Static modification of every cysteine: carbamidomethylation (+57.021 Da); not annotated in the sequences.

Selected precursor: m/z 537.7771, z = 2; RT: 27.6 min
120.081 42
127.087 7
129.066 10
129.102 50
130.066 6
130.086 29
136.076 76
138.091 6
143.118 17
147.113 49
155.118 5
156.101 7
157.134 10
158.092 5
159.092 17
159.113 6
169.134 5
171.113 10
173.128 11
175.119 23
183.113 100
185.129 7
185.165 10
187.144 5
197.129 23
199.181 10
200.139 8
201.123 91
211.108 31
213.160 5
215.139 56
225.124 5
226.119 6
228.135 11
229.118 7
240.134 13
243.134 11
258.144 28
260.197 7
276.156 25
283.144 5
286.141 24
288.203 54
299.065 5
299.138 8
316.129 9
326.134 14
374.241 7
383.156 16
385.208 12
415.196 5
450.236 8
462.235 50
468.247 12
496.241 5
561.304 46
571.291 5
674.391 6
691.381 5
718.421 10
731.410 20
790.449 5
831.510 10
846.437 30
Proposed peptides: {"EVDGIVWEK": 0.99}
Mods: none | Chemical formula: C49H75N11O16 | Precursor mass error: +0.3 ppm | Matched intensity: 45% | Neutral mass: 1073.540 Da | Stretches of unproven order: E1-V2
Assignments:
| m/z | ion |
|---|---|
| 129.102 | y1-H2O |
| 130.086 | y1-NH3 |
| 147.113 | y1 |
| 159.092 | Imm-W |
| 201.123 | a2 |
| 211.108 | b2-H2O |
| 229.118 | b2 |
| 258.144 | y2-H2O |
| 276.156 | y2 |
| 286.141 | internal-DGI |
| 326.134 | b3-H2O |
| 383.156 | b4-H2O |
| 385.208 | internal-VDGI |
| 415.196 | internal-VWE |
| 462.235 | y3 |
| 496.241 | b5-H2O |
| 561.304 | y4 |
| 674.391 | y5 |
| 731.410 | y6 |
| 846.437 | y7 |

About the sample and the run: Cleavage enzyme: trypsin. Acquired on Q Exactive HF with HCD.